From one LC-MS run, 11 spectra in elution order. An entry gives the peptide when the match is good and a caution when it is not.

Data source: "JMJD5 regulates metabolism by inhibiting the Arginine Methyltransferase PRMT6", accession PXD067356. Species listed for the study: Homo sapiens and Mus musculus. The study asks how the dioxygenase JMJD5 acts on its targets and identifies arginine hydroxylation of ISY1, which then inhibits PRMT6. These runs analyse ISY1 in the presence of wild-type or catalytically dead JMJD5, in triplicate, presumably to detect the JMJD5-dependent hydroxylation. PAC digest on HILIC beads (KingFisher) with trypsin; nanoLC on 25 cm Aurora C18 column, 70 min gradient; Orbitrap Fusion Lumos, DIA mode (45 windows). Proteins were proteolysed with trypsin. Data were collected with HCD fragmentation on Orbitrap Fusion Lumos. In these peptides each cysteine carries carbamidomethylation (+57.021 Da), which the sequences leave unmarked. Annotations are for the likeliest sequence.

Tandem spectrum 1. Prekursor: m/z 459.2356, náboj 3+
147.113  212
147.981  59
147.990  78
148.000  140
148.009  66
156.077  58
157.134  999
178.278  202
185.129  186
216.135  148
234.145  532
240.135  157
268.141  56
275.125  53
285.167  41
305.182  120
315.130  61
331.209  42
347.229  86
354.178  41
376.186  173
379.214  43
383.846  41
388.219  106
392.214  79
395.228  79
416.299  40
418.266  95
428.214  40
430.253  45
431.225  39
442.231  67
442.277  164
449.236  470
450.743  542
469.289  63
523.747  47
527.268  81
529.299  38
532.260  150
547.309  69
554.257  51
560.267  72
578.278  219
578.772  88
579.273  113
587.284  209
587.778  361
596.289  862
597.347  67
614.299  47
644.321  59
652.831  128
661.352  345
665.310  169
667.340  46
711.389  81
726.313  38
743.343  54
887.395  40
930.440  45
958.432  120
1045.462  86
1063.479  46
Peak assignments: y1 at 147.11, y2 at 234.15, y3 at 305.18, y4 at 392.21, y5 at 449.24, y6 at 578.28, y7 at 665.31, y10²⁺ at 532.26, y11²⁺ at 596.29, y12²⁺ at 652.83, b2 at 185.13, b4 at 469.29, b5 at 597.35, b6 at 711.39, y2-H2O at 216.14, y5-H2O at 431.23, y6-H2O at 560.27, y10-NH3²⁺ at 523.75, y11-H2O²⁺ at 587.28, y11-NH3²⁺ at 587.78, y12-NH3²⁺ at 644.32, a2 at 157.13, internal QR at 285.17, internal QRQN at 527.27
Proposed peptide: ALQRQNSEGSASK [high, 99%]
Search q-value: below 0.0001
Protein's organism: Homo sapiens

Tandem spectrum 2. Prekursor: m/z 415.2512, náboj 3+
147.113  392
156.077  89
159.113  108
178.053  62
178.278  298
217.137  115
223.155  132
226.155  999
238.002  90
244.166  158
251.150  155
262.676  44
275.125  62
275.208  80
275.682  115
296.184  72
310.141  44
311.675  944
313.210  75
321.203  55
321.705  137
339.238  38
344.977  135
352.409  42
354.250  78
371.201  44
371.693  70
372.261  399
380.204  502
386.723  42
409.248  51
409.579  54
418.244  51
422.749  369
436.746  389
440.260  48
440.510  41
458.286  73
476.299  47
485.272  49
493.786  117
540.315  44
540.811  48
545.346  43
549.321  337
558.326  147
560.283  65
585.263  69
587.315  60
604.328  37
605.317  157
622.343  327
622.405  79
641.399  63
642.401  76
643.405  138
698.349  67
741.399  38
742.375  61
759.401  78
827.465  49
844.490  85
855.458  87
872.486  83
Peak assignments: y1 at 147.11, y2 at 275.21, y3 at 372.26, y5 at 622.41, b2 at 313.21, b5 at 622.34, b5²⁺ at 311.68, b6 at 759.40, b6²⁺ at 380.20, b7 at 872.49, b7²⁺ at 436.75, b8²⁺ at 485.27, b9²⁺ at 549.32, y3-H2O at 354.25, b2-NH3 at 296.18, b5-H2O at 604.33, b5-NH3 at 605.32, b6-NH3 at 742.38, b6-H2O²⁺ at 371.20, b6-NH3²⁺ at 371.69, b7-NH3 at 855.46, b9-H2O²⁺ at 540.32, b9-NH3²⁺ at 540.81, a7 at 844.49, p-H2O³⁺ at 409.25, p-NH3³⁺ at 409.58, internal HI-CO at 223.16, internal PK at 226.16, internal HI at 251.15, internal PPD at 310.14, internal IPK at 339.24, internal HIPK at 476.30, internal PPDHI at 560.28
Proposed peptide: RRPPDHIPKK [high, 99%]
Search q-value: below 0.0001
Protein's organism: Homo sapiens

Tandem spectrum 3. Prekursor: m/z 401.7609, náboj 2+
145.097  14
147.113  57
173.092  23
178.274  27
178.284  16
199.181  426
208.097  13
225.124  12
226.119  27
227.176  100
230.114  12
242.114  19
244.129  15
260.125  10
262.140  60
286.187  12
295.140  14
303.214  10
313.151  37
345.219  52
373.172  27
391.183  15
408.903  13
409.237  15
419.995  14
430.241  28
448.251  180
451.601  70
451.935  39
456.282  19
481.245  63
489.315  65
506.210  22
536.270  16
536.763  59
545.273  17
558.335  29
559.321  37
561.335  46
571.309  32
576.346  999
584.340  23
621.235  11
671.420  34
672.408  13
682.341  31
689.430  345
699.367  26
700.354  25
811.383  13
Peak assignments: y1 at 147.11, y2 at 303.21, y4 at 489.32, y5 at 576.35, y6 at 689.43, y6²⁺ at 345.22, b2 at 227.18, y2-NH3 at 286.19, y5-H2O at 558.34, y5-NH3 at 559.32, y6-H2O at 671.42, y6-NH3 at 672.41, a2 at 199.18, internal SSVR at 430.24
Proposed peptide: ILSSVRK [high, 99%]
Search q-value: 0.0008
Protein's organism: Homo sapiens

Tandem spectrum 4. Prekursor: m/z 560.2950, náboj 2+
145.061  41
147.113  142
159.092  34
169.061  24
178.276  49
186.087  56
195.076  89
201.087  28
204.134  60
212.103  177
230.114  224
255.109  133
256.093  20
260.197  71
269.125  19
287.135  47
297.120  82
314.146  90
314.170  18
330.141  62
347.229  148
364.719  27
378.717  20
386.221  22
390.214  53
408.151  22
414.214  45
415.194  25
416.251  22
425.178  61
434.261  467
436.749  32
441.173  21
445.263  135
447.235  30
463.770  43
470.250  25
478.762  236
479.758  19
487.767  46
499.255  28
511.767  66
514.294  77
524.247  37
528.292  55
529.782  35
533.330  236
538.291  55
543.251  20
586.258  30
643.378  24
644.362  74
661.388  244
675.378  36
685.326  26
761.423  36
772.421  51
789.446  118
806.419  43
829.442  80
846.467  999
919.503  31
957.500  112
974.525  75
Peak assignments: y1 at 147.11, y2 at 204.13, y6 at 675.38, y7 at 806.42, y8 at 919.50, b2 at 201.09, b3 at 314.17
Proposed peptide: AELMTDRVGK [fairly high, 90%]
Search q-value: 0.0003
Protein's organism: Homo sapiens

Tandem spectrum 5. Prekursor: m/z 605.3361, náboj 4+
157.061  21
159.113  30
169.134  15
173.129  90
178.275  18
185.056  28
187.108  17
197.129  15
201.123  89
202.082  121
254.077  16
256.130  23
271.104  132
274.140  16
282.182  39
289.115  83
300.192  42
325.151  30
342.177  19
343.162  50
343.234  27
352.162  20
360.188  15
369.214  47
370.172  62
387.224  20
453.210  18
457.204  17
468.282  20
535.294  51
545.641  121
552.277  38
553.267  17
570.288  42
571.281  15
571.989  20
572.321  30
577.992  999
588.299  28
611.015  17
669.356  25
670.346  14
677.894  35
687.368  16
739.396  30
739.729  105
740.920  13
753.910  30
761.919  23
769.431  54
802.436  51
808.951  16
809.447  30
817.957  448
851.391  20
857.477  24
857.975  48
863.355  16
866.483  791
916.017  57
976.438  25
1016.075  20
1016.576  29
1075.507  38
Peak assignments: y13²⁺ at 740.92, y14²⁺ at 769.43, y15²⁺ at 817.96, y15³⁺ at 545.64, y16²⁺ at 866.48, y16³⁺ at 577.99, y17²⁺ at 916.02, y17³⁺ at 611.02, y19²⁺ at 1016.08, b2 at 202.08, b3 at 289.12, b6 at 588.30, b7 at 687.37, y15-H2O²⁺ at 808.95, y15-NH3²⁺ at 809.45, y16-H2O²⁺ at 857.48, y16-NH3²⁺ at 857.98, b2-NH3 at 185.06, b3-H2O at 271.10, b4-H2O at 370.17, b5-H2O at 457.20, b6-H2O at 570.29, b7-H2O at 669.36, b7-NH3 at 670.35, internal SV-CO at 159.11, internal VP-CO at 169.13, internal SL-CO at 173.13, internal SV at 187.11, internal VP at 197.13, internal SL at 201.12, internal SVS-H2O at 256.13, internal SVS at 274.14, internal VSL-H2O at 282.18, internal VSL at 300.19, internal SVSL at 387.22, y19²⁺ 13C at 1016.58
Proposed peptide: SNSVSLVPPGSSHTLPRRAQSLK [fairly high, 90%]
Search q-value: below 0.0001

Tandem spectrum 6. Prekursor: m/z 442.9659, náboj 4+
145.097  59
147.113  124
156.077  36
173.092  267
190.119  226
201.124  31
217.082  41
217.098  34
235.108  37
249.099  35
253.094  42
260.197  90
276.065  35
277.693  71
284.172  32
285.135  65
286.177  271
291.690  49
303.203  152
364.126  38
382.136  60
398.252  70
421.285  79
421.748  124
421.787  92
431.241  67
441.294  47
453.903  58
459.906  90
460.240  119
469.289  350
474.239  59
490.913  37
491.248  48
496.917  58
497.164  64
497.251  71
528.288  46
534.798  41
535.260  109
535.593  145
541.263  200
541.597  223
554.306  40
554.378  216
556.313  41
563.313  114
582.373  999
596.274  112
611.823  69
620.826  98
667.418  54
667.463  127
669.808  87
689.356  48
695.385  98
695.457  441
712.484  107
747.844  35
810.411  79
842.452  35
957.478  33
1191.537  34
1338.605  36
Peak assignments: y1 at 147.11, y2 at 284.17, y3 at 431.24, y9²⁺ at 534.80, y10²⁺ at 563.31, y11²⁺ at 620.83, y12²⁺ at 689.36, y12³⁺ at 459.91, y14³⁺ at 541.26, b12 at 1338.61, b12²⁺ at 669.81, y10-H2O²⁺ at 554.31, y11-H2O²⁺ at 611.82, a2 at 235.11, y12³⁺ 13C at 460.24, y14³⁺ 13C at 541.60
Proposed peptide: FDEHDGPVRGIDFHK [high, 99%]
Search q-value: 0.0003

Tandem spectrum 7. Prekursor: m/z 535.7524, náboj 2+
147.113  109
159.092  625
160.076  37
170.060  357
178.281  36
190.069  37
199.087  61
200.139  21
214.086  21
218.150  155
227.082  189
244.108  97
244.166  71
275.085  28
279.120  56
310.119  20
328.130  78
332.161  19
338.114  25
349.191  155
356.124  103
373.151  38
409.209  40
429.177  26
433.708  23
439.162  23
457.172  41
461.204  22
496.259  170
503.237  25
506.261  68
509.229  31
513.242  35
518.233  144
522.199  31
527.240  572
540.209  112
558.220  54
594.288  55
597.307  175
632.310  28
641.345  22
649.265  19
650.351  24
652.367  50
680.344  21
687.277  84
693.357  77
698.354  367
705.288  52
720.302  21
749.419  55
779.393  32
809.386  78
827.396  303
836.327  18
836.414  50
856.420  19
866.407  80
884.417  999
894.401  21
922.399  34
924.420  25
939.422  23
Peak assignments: y1 at 147.11, y2 at 218.15, y3 at 349.19, y4 at 496.26, y5 at 597.31, y6 at 698.35, y7 at 827.40, y8 at 884.42, b2 at 244.11, b3 at 373.15, y2-H2O at 200.14, y3-NH3 at 332.16, y6-H2O at 680.34, y7-H2O at 809.39, y8-H2O at 866.41, y8-H2O²⁺ at 433.71, p-NH3²⁺ at 527.24, immonium W at 159.09
Proposed peptide: WGETTFMAK [high, 99%]
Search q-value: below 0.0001
Likely interfering peptide: HIDEVVYPPPVDPK, 3+, precursor 535.62. Ions: y2 at 244.17, b5 at 594.29, y6 at 652.37, b6 at 693.36, y7 at 749.42, b7 at 856.42

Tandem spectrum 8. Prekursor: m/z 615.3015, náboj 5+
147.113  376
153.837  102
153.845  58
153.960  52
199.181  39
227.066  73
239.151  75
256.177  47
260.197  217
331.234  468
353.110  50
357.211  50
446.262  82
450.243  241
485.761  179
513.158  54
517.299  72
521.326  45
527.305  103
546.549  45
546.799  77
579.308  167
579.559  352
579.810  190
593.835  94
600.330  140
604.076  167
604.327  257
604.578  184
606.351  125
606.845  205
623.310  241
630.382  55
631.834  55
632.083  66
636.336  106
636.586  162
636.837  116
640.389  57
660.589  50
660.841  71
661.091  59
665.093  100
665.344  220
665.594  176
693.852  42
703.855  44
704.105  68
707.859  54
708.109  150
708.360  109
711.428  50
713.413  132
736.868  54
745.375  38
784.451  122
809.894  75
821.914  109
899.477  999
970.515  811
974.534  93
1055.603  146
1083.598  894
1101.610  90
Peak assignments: y1 at 147.11, y4 at 527.31, y5 at 640.39, y6 at 711.43, b2-H2O at 227.07, b5-H2O at 513.16
Proposed peptide: EDGNDEVMTPSRPRTTEDLFAAIHRSK [low, 60%]; none of these [low, 40%]

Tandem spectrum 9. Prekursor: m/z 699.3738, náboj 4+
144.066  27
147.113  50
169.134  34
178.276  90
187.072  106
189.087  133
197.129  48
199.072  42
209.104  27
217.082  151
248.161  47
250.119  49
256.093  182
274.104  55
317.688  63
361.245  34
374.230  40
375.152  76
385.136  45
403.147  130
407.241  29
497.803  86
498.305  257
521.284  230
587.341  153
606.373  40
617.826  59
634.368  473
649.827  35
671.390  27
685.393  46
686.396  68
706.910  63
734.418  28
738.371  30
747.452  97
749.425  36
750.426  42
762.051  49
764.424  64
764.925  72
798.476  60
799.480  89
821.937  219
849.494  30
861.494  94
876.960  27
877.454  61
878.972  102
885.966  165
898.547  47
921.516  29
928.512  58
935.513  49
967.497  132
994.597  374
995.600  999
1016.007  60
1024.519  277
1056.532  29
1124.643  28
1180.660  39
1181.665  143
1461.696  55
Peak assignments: y1 at 147.11, y2 at 248.16, y3 at 361.25, y5 at 587.34, y12²⁺ at 671.39, y13²⁺ at 706.91, y14²⁺ at 764.42, y15²⁺ at 821.94, y16²⁺ at 885.97, y17²⁺ at 967.50, y18²⁺ at 1024.52, b2 at 209.10, b4 at 407.24, b5 at 521.28, b6 at 634.37, b6²⁺ at 317.69, b7 at 747.45, b7²⁺ at 374.23, b8 at 861.49, y16-H2O²⁺ at 876.96, y16-NH3²⁺ at 877.45, y18-NH3²⁺ at 1016.01, a6 at 606.37, y14²⁺ 13C at 764.93
Proposed peptide: HAVVNLINYQDDAELATRAIPELTK [high, 99%]
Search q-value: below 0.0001
Likely interfering peptide: DTGEPVIYYLVK, 2+, precursor 698.87. Ions: b2 at 217.08, b3 at 274.10, b4 at 403.15, y5 at 685.39, y6 at 798.48, y8 at 994.60, y10 at 1180.66

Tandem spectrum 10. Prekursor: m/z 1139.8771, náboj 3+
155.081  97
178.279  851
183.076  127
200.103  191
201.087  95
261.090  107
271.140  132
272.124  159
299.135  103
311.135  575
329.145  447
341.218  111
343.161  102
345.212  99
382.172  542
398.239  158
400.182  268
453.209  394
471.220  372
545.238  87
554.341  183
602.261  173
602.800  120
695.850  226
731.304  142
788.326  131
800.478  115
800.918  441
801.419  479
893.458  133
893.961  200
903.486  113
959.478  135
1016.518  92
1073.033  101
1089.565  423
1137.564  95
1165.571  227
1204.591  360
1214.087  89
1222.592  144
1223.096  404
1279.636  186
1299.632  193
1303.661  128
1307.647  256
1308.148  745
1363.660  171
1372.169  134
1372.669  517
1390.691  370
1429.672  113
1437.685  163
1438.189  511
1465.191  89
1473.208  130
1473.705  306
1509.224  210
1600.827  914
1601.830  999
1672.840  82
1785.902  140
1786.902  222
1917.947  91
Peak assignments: y3 at 341.22, y4 at 398.24, y5 at 554.34, y7 at 800.48, y15 at 1785.90, y15²⁺ at 893.46, b2 at 201.09, b3 at 329.15, b4 at 400.18, b5 at 471.22, b6 at 602.26, b7 at 731.30, b8 at 788.33, y26-H2O²⁺ at 1465.19, b2-H2O at 183.08, b3-H2O at 311.14, b4-H2O at 382.17, b5-H2O at 453.21, internal AQA at 271.14, y15²⁺ 13C at 893.96, y15 13C at 1786.90
Proposed peptide: EAQAAMEGLNGQDLM[Oxidation]GQPISVDWCFVRGPPK [fairly high, 85%]; none of these [very low, 15%]
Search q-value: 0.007

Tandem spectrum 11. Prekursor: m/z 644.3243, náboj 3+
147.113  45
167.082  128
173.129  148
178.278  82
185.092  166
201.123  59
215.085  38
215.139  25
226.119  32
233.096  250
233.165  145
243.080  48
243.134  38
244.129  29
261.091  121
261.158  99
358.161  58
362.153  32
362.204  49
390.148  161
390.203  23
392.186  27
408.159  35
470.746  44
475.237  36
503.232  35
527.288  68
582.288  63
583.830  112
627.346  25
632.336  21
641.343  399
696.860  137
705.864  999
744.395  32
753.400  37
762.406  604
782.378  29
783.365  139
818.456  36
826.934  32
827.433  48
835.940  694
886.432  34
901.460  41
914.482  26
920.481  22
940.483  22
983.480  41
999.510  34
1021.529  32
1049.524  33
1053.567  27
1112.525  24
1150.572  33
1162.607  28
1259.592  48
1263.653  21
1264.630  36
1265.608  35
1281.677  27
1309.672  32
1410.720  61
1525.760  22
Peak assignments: y1 at 147.11, y2 at 261.16, y3 at 362.20, y5 at 582.29, y8 at 940.48, y8²⁺ at 470.75, y9 at 1053.57, y9²⁺ at 527.29, y10²⁺ at 583.83, y11 at 1281.68, y11²⁺ at 641.34, y12 at 1410.72, y12²⁺ at 705.86, y13²⁺ at 762.41, y14²⁺ at 835.94, y15²⁺ at 901.46, b2 at 261.09, b3 at 408.16, y2-NH3 at 244.13, y11-H2O²⁺ at 632.34, y12-H2O²⁺ at 696.86, y13-H2O²⁺ at 753.40, y14-H2O²⁺ at 826.93, y14-NH3²⁺ at 827.43, b2-H2O at 243.08, b3-H2O at 390.15, b4-H2O at 503.23, a2 at 233.10, internal LE-CO at 215.14, internal LE at 243.13, internal LED at 358.16, internal FLE at 390.20
Proposed peptide: EMFLEDILRTTGYTNK [high, 99%]
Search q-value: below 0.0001